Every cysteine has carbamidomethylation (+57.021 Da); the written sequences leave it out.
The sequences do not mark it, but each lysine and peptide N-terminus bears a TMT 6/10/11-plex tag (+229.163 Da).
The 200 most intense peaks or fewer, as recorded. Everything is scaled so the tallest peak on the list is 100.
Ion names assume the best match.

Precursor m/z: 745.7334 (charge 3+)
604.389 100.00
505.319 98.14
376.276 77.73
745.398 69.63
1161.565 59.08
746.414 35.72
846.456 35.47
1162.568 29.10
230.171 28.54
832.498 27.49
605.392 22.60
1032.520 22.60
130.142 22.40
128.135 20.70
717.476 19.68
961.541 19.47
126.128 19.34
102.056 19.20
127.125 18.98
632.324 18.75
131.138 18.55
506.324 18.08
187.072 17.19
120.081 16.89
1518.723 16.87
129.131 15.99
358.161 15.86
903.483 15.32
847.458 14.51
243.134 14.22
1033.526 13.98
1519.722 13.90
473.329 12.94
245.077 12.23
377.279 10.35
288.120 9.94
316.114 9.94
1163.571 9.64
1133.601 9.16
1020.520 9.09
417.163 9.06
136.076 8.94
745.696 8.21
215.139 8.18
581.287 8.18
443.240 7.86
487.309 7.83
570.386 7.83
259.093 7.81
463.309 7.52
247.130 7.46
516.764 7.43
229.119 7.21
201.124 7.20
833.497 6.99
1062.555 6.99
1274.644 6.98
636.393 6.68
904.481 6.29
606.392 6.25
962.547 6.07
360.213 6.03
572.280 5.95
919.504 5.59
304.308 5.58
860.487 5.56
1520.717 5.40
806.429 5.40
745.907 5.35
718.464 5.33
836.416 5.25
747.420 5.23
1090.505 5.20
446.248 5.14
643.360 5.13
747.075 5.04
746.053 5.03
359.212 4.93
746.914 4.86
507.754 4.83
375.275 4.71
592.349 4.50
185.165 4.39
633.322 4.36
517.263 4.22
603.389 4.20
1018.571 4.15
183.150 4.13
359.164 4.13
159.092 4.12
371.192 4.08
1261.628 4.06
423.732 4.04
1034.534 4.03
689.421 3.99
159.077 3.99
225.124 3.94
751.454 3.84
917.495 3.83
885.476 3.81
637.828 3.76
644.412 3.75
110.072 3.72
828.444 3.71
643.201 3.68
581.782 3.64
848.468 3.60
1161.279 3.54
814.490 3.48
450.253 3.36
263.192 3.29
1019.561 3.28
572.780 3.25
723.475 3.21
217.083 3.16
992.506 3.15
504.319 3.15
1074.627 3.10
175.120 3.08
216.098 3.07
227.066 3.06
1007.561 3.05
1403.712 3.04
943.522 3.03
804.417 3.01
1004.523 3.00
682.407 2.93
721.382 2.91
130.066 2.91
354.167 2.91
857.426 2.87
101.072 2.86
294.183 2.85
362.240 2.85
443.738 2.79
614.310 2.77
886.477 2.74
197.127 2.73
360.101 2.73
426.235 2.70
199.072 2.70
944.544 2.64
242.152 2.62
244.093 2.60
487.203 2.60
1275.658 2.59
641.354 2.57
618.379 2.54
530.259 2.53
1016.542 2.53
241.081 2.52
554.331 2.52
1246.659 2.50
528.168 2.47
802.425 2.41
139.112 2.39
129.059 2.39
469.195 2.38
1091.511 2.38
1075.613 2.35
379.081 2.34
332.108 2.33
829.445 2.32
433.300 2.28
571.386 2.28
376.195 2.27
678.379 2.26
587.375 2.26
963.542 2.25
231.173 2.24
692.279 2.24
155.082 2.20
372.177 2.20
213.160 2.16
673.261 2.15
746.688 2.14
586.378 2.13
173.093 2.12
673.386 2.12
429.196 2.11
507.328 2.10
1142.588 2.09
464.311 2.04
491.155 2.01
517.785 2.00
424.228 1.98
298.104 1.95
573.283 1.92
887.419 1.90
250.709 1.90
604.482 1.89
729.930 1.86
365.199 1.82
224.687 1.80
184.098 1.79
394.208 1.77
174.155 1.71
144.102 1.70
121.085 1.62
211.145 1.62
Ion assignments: y1 +K = 376.276; y2 +E = 505.319; y3 +V = 604.389; y4 +I = 717.476; y5 +D = 832.498; y6 +E = 961.541; y7 +I = 1074.627; b1 +E = 359.212; b2 +S = 446.248; b3 +W = 632.324; b5 +LT = 846.456; b6 +G = 903.483; b7 +E = 1032.520; b8 +E = 1161.565; b9 +I = 1274.644; b11 +ED = 1518.723; y2-18 = 487.309; y3-18 = 586.378; y3-17^2 = 294.183; y5-18 = 814.490; y6-18 = 943.522; b3-18 = 614.310; b5-18 = 828.444; b6-18 = 885.476; a7 = 1004.523; a9 = 1246.659; int. TG = 159.077; int. IV-28 = 185.165; int. GE = 187.072; int. LT-18 = 197.127; int. DI-28 = 201.124; int. IV = 213.160; int. LT = 215.139; int. ED-28 = 217.083; int. EI-18 = 225.124; int. ED-18 = 227.066; int. DI = 229.119; int. EE-18 = 241.081; int. EI = 243.134; int. ED = 245.077; int. EE = 259.093; int. TGE = 288.120; int. GEE-18 = 298.104; int. GEE = 316.114; int. EEI-18 = 354.167; int. IED = 358.161; int. EEI = 372.177; int. TGEE = 417.163; int. GEEI = 429.196; int. EIED = 487.203; imm(E) = 102.056; imm(W) = 159.092; tag ion = 230.171; tag reporter = 126.128; tag reporter = 127.125; tag reporter = 128.135; tag reporter = 129.131; tag reporter = 130.142; tag reporter = 131.138; tag ion+i = 231.173; int. IED+i = 359.164; y1+i = 377.279; y2+i = 506.324; y2+2i = 507.328; y3+i = 605.392; y3+2i = 606.392; b3+i = 633.322; b5-18+i = 829.445; y5+i = 833.497; b5+i = 847.458; b5+2i = 848.468; b6-18+i = 886.477; b6+i = 904.481; y6+i = 962.547; y6+2i = 963.542; b7+i = 1033.526; b7+2i = 1034.534; b8+i = 1162.568; b8+2i = 1163.571; b9+i = 1275.658; b11+i = 1519.722; b11+2i = 1520.717
Best match: ESWLTGEEIEDIVEK
Confidence: near certain, 99%
Elemental formula: C94[13C]8H161N19[15N]2O34 | Precursor error: +2.7 ppm | Explained intensity: 66% | Bond coverage: 13 of 14 | Source protein: IQ motif containing GTPase activating protein 2 (Iqgap2, A0A8I6AM38) | Stretches of unproven order: L4-T5

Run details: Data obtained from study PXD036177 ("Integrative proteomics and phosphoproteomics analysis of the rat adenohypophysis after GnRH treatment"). Organism of origin: Rattus norvegicus. The protease here was trypsin. How were the spectra acquired? On Q Exactive HF, using HCD.